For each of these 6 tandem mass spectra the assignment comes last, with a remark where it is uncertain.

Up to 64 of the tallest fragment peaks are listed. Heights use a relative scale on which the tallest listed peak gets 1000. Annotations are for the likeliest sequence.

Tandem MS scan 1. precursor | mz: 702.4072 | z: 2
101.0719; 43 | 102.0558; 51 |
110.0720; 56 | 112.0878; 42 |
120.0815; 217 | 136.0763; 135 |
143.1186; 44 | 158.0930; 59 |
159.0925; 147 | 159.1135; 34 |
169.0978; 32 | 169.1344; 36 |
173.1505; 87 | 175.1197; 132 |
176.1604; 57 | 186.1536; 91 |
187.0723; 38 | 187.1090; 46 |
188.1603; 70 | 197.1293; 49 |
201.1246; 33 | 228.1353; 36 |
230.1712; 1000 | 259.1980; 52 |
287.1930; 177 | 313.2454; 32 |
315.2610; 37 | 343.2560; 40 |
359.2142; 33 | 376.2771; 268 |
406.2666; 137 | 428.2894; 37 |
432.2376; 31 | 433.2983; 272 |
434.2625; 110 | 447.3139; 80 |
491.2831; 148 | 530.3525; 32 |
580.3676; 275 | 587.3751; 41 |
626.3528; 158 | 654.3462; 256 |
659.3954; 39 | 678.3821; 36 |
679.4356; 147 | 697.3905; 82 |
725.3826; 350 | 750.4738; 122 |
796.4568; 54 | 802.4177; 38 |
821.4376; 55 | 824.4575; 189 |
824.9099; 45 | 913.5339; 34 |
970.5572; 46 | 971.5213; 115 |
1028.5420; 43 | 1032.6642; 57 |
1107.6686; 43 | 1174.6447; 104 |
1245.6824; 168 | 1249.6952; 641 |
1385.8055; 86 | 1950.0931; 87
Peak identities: 120.08 [immonium F], 136.08 [immonium Y], 230.17 [tag ion], 259.20 [a1], 287.19 [b1], 376.28 [y1], 406.27 [a2], 433.30 [y2], 434.26 [b2], 491.28 [b3], 580.37 [y3], 626.35 [a4], 654.35 [b4], 679.44 [y4], 697.39 [a5], 725.38 [b5], 750.47 [y5], 796.46 [a6], 824.46 [b6], 913.53 [y6], 970.56 [y7], 971.52 [b7], 1028.54 [b8]
Rank 1: [TMT6plex]-GFGYAVFGK[TMT6plex]
Conf.: high, 99%
Monoisotopic mass: 1402.8015 Da; Matched intensity: 60%; Bonds covered: 8 of 8; Observed mass: 1402.800 Da

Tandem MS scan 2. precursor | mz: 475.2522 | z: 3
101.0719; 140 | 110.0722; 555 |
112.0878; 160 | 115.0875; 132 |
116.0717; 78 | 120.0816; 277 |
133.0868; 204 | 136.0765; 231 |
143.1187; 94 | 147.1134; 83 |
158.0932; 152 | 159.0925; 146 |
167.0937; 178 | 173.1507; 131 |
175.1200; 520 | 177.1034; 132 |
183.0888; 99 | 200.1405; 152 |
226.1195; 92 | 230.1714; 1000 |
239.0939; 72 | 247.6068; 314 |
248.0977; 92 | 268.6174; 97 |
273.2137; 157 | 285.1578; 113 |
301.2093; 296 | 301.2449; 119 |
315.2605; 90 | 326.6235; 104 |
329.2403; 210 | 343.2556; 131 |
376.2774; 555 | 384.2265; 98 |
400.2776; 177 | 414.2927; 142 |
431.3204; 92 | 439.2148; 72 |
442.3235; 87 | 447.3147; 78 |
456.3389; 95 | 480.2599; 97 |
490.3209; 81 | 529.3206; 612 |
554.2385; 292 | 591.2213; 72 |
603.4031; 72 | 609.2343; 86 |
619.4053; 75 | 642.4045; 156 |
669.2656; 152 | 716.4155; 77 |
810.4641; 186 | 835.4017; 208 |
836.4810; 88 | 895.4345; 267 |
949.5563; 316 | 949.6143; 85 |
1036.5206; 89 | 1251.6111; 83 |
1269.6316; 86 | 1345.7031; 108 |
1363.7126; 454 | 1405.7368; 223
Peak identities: 101.07 [immonium Q], 112.09 [immonium R-NH3], 158.09 [y1-NH3], 175.12 [y1], 230.17 [tag ion], 273.21 [a1], 301.21 [b1], 326.62 [y6-NH3²⁺], 414.29 [b2], 439.21 [y8-H2O²⁺], 529.32 [b3], 642.40 [b4], 669.27 [y6], 895.43 [y8], 1036.52 [b7]
Rank 1: [TMT6plex]-AIDLIDQAAAR + a calcium ion in place of two protons (+37.947 Da) (site open)
Conf.: fairly high, 90%
Observed mass: 1422.735 Da

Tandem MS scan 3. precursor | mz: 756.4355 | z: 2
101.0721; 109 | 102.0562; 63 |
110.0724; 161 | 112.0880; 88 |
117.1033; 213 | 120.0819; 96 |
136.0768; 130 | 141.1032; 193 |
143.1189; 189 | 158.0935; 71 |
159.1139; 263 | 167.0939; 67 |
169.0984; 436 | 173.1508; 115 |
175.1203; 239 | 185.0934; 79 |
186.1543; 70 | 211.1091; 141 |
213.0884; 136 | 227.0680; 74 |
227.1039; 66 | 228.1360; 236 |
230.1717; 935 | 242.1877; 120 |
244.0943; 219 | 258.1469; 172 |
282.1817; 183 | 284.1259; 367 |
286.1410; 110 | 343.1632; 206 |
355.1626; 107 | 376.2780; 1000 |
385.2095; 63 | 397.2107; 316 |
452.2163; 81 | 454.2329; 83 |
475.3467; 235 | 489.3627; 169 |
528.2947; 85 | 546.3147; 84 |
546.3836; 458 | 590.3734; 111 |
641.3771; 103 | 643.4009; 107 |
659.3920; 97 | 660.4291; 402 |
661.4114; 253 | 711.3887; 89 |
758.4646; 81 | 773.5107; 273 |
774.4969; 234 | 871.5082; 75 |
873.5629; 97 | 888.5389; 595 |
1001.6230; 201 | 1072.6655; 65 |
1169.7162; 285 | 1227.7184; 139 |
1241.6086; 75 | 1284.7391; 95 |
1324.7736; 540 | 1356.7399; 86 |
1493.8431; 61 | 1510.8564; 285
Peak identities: 101.07 [immonium Q], 211.11 [b2-NH3], 228.14 [b2], 230.17 [tag ion], 282.18 [int(PAI)], 284.13 [int(DPA)], 343.16 [b3], 376.28 [y1], 397.21 [int(DPAI)], 489.36 [y2], 546.38 [y3], 643.40 [y4-NH3], 660.43 [y4], 773.51 [y5], 871.51 [y6-NH3], 888.54 [y6], 1001.62 [y7], 1072.67 [y8], 1169.72 [y9], 1284.74 [y10]
Rank 1: VQDPAIDLNGIK[TMT6plex]
Conf.: high, 99%
Monoisotopic mass: 1510.8558 Da; Matched intensity: 49%; Bonds covered: 10 of 11; Observed mass: 1510.856 Da

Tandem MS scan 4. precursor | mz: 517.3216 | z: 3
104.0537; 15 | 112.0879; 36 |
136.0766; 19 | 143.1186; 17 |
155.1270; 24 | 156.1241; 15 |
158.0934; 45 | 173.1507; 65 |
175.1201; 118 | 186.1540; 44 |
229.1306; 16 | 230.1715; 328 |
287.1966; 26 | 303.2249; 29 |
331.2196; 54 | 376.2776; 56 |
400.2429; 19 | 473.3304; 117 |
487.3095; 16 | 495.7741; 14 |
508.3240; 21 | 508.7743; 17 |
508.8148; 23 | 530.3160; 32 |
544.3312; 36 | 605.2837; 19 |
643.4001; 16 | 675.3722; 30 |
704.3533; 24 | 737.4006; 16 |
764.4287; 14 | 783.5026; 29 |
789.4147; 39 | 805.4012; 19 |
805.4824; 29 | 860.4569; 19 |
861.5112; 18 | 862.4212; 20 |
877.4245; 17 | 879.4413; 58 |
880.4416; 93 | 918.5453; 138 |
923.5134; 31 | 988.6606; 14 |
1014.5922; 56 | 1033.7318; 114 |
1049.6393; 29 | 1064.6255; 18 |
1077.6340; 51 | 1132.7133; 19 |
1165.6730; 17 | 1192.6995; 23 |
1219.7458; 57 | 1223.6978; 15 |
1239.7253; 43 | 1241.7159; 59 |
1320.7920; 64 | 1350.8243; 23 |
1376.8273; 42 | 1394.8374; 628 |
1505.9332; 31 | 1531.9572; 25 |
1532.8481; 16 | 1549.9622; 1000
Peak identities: 230.17 [tag ion], 303.22 [a1], 331.22 [b1], 376.28 [y1], 400.24 [b2-H2O], 473.33 [y2], 530.32 [b7-H2O²⁺], 988.66 [y5], 1049.64 [a7], 1077.63 [b7], 1132.71 [y7], 1219.75 [y8], 1549.96 [prec]
Rank 1: [TMT6plex]-TSGSTGK[TMT6plex]PK[TMT6plex]
Conf.: medium, 75%
Observed mass: 1548.943 Da

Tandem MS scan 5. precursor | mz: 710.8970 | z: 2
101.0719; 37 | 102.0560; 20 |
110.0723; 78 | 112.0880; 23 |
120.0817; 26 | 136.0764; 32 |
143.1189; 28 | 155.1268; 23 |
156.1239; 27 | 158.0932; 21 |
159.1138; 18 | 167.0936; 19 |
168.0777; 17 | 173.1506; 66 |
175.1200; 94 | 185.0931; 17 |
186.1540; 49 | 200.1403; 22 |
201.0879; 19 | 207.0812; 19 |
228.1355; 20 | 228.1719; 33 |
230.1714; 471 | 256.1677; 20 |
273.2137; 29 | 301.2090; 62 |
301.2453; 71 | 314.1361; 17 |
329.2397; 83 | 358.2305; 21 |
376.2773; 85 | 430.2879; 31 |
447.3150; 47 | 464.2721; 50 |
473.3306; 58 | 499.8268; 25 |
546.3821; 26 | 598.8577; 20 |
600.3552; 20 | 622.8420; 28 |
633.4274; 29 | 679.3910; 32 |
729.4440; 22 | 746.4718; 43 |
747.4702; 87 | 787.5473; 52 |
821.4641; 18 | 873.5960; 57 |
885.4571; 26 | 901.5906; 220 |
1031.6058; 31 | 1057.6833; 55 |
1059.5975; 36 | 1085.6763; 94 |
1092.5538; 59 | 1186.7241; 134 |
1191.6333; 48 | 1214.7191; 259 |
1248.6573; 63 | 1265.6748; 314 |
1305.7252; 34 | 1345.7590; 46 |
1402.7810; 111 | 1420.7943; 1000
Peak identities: 102.06 [immonium E], 207.08 [y2], 230.17 [tag ion], 301.25 [a1], 314.14 [int(PSE)], 329.24 [b1], 430.29 [b2], 499.83 [b5²⁺], 598.86 [b7-H2O²⁺], 787.55 [b3], 873.60 [a4], 901.59 [b4], 1057.68 [a6], 1085.68 [b6], 1092.55 [y8], 1186.72 [a7], 1214.72 [b7], 1345.76 [b8], 1420.79 [prec]
Rank 1: [TMT6plex]-VTK[TMT6plex]NPSEMG
Conf.: high, 99%
Monoisotopic mass: 1419.7797 Da; Matched intensity: 58%; Bonds covered: 8 of 8; Observed mass: 1419.779 Da

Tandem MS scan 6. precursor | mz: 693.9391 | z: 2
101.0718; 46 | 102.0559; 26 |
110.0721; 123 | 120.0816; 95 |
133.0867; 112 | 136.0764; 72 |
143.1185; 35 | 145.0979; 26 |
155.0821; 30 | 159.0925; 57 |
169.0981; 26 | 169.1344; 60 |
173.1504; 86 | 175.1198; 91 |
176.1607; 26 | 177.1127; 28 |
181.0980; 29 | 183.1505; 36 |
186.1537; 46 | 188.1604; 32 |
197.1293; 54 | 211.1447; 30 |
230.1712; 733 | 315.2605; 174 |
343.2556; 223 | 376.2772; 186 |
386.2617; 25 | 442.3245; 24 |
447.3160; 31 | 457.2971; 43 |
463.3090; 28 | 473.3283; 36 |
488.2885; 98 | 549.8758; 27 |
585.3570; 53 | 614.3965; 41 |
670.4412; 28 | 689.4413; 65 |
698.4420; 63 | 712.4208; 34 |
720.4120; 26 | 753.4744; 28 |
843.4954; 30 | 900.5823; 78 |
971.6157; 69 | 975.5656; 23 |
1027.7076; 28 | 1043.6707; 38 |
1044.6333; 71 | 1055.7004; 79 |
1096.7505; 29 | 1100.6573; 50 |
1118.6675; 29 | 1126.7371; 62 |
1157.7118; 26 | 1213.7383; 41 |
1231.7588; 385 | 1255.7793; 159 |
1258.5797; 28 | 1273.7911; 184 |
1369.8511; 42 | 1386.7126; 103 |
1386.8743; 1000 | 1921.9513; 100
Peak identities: 101.07 [immonium Q], 102.06 [immonium E], 230.17 [tag ion], 315.26 [a1], 343.26 [b1], 457.30 [b2], 585.36 [b3], 689.44 [y4], 698.44 [b4], 1027.71 [a5], 1044.63 [y7], 1055.70 [b5], 1126.74 [b6], 1255.78 [b7], 1386.87 [prec]
Rank 1: [TMT6plex]-LNQLK[TMT6plex]AEL
Conf.: high, 99%
Monoisotopic mass: 1385.8648 Da; Matched intensity: 49%; Bonds covered: 7 of 7; Observed mass: 1385.864 Da

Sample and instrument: In terms of species, the sample is from Cupriavidus necator H16. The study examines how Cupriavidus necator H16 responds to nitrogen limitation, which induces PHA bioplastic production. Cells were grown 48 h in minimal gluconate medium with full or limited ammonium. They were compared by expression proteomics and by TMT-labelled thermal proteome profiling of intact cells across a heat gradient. Proteolysis: trypsin. Measured on Q Exactive. Charge deconvolution was applied to those fragments whose charge was readable.